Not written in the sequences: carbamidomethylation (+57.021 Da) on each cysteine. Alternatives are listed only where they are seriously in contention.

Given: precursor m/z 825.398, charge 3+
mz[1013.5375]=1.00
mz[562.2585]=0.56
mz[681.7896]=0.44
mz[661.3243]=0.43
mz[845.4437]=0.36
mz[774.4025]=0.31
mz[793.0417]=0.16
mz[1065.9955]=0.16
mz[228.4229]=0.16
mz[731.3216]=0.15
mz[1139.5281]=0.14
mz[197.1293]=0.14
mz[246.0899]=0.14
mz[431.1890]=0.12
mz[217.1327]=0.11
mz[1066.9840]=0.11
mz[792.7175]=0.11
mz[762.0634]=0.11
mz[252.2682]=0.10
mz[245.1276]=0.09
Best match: VPFGENVFTW[Dioxidation]HDPAALVGGGESR, outside chance
Peak annotations: 562.26 y6, 661.32 y7, 774.40 y8, 845.44 y9, 1013.54 y11, 1066.00 y20++, 1139.53 y21++, 197.13 b2, 731.32 b12++, 245.13 y2-NH3, 431.19 y4-NH3

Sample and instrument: Origin (species): Caulobacter vibrioides. Conditions of this sample: strain: NA1000 derivative; material: cells; extract: anti-FLAG co-immunoprecipitation after formaldehyde crosslinking. The digesting enzyme was trypsin. Fragment spectra were generated by HCD and measured on Q Exactive Plus.